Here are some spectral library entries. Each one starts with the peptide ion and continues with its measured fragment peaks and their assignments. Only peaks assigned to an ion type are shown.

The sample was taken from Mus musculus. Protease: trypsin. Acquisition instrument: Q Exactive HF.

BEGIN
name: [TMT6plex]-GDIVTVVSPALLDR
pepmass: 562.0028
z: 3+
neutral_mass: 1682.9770
#Mass|abundance|assignment
141.102|13.7|internal PA-28
157.097|8.0|internal SP-28
158.093|8.8|y1-17
169.097|24.8|internal PA
173.129|11.5|internal VT-28
175.119|66.3|y1
183.113|7.1|internal VT-18
185.093|9.7|internal SP
201.124|10.2|internal VT
230.171|38.1|cleaved tag
256.129|20.2|internal SPA
273.120|9.5|y2-17
282.182|17.3|internal PAL
342.707|7.3|y6(2+)
369.214|6.2|internal SPAL
402.219|86.3|b2
403.229|11.8|y3
487.309|16.9|a3
515.304|93.8|b3
586.381|11.1|a4
587.351|25.9|y5
614.372|58.6|b4
684.406|49.4|y6
687.426|6.1|a5
697.410|100.0|b5-18
715.420|57.2|b5
771.438|39.9|y7
796.478|12.8|b6-18
814.489|16.1|b6
870.505|24.5|y8
969.575|6.3|y9
END
ID confidence: near certain, 99%

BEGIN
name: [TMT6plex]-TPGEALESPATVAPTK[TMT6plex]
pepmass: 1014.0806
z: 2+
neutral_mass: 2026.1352
#Mass|abundance|assignment
155.082|5.9|internal PG
169.098|4.9|internal PA
230.171|100.0|cleaved tag
252.134|8.3|internal PAT-18
258.109|4.1|internal GEA
270.145|5.5|internal PAT
284.124|13.3|internal PGE
303.223|31.1|a1
331.218|51.0|b1
355.162|19.0|internal PGEA
376.276|40.6|y1
440.251|8.5|internal PATVA
468.245|6.5|internal PGEAL
477.324|6.9|y2
485.293|4.1|b3
574.377|86.0|y3
586.340|6.3|a4
597.289|6.0|internal PGEALE
614.336|21.8|b4
645.415|43.2|y4
685.375|22.5|b5
744.484|6.0|y5
798.458|13.0|b6
845.529|6.3|y6
927.501|19.3|b7
1100.656|6.2|y9
1182.622|4.0|b10
END
ID confidence: near certain, 99%